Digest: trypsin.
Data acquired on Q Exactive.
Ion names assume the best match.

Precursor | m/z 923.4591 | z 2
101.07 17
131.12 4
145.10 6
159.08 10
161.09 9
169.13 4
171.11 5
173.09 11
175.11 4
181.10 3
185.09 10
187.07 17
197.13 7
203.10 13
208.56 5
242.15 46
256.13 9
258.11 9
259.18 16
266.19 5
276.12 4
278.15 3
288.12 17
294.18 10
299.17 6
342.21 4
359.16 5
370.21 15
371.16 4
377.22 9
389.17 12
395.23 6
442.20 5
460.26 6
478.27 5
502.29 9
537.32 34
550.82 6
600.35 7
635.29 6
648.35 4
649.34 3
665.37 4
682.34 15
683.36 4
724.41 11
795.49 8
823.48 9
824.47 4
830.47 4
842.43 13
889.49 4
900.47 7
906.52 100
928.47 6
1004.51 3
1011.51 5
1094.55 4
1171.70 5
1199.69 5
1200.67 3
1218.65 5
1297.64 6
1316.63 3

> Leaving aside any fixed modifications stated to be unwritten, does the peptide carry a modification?
Yes, list phosphorylation on T9.

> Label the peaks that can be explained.
y2 +AA (161.09) | y3 +D (276.12) | y9 (842.43) | b3 +AGL (242.15) | b4 +Q (370.21) | b7 +PTR (724.41) | b8 +V (823.48) | b12^2+ (649.34) | y3-H2O (258.11) | b9-H3PO4 (906.52) | b10-H3PO4^2+ (502.29) | b11-H3PO4^2+ (550.82) | b12-H3PO4 (1199.69) | b12-H3PO4^2+ (600.35) | a2 (101.07) | a4 (342.21) | a8 (795.49) | int. TA-CO (145.10) | int. AD-CO (159.08) | int. PV-CO (169.13) | int. GL (171.11) | int. TA (173.09) | int. TT-CO (175.11) | int. TT-H2O (185.09) | int. AD (187.07) | int. PV (197.13) | int. TT (203.10) | int. TAD (288.12) | int. PPV (294.18) | int. GLQ (299.17) | int. TADA (359.16) | int. TTAD (389.17) | int. PPVT (395.23) | int. PTRVT(+79.97) (635.29)

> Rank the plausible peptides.
AGLQPTRVT(+79.97)PPVTTADAA (prob. 0.99)

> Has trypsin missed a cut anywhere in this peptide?
1; cleavage was missed after R7.

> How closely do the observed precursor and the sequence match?
Theoretical m/z = 923.4589, thus error = +0.2 ppm.

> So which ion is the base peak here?
m/z 906.52 is assigned as b9-H3PO4, that is, the first 9 residues (AGLQPTRVT), charge 1+ after loss of phosphoric acid.

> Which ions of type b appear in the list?
b3, b4, b7, b8 and b12.